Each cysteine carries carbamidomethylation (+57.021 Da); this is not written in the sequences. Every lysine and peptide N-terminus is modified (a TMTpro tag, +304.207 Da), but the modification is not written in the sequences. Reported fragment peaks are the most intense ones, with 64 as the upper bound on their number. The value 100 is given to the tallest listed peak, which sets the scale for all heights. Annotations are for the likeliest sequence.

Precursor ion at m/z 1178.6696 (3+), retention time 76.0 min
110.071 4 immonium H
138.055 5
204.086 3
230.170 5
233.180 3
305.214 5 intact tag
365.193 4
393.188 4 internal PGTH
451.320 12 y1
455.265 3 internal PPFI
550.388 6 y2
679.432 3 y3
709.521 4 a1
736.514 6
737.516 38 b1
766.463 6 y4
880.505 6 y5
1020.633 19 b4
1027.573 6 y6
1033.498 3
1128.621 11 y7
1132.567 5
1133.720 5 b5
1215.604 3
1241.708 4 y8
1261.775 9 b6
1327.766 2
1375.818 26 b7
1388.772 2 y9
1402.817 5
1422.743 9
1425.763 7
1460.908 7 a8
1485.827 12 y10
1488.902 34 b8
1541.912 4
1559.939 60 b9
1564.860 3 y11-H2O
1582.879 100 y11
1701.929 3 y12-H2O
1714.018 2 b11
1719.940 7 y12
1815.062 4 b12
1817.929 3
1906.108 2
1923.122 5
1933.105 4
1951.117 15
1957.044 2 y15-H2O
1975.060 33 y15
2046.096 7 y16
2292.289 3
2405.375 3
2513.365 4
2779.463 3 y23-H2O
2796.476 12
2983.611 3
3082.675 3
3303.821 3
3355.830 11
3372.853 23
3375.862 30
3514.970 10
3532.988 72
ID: KPADLQNLAPGTHPPFITFNSEVK - 99%
Calculated mass: 3532.9864 Da
Precursor mass error: +0.2 ppm
Explained intensity: 62%
Backbone bonds with an ion: 20 of 23
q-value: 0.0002
Protein: Chloride intracellular channel protein (Clic4, G3V8C4)
Position in protein: 62-85
Taxon: Rattus norvegicus
Precursor neutral mass: 3532.987 Da
Stretches of unproven order: P2-D4, P10-G11

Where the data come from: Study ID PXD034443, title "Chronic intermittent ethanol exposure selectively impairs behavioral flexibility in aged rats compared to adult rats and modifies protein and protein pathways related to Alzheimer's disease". The sample was taken from Rattus norvegicus. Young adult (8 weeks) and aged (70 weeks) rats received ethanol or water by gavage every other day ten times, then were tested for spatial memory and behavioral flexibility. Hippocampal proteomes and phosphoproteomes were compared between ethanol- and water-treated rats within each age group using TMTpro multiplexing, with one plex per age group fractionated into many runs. The sample: material: hippocampus; time: aged (70 weeks old at start); tmt mix: ethanol gavage and water gavage rats; fraction: 14. Protease: trypsin. Instrument = Q Exactive HF.